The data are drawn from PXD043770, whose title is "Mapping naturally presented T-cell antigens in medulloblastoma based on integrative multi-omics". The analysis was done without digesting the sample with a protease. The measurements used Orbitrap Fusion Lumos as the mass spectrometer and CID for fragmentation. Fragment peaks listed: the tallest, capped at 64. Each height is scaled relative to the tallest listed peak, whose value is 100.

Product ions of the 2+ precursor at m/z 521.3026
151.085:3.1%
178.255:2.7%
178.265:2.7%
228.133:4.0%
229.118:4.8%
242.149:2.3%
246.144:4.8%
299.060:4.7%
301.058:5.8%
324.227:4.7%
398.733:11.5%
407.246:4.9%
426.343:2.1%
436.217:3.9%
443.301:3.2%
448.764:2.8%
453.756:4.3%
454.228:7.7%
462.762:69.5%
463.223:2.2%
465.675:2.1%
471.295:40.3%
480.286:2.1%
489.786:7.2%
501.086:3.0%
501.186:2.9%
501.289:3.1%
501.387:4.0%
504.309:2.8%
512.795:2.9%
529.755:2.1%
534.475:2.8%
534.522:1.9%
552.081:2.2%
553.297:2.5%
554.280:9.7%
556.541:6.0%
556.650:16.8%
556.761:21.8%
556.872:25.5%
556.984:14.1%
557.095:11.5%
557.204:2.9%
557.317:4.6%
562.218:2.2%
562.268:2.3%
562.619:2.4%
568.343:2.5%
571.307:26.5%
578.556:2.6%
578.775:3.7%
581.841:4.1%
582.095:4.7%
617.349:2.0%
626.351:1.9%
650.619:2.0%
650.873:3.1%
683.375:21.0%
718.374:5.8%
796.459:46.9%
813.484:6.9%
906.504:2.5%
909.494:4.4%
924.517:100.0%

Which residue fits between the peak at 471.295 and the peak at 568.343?
The distance between the peaks is 97.048, which fits the residue mass of proline (P), 97.053.

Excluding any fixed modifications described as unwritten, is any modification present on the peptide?
No, there is none to report.

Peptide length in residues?
It contains 9 residues.

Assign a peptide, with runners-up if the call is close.
1. LPIFPDLQV, probability 0.98

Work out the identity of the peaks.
{"246.144": "y2", "571.307": "y5", "718.374": "y6", "324.227": "b3", "471.295": "b4", "568.343": "b5", "683.375": "b6", "796.459": "b7", "924.517": "b8", "228.133": "y2-H2O", "229.118": "y2-NH3", "553.297": "y5-H2O", "554.280": "y5-NH3", "906.504": "b8-H2O", "443.301": "a4", "242.149": "internal LQ", "454.228": "internal PDLQ"}

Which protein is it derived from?
Cyclic AMP-dependent transcription factor ATF-6 beta (ATF6B, Q99941), residues 79 to 87.

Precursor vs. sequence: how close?
Theoretical m/z 521.3026; mass error 0.0 ppm.

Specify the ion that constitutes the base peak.
The peak at m/z 924.517 comes from b8, that is, the first 8 residues (LPIFPDLQ), charge 1+.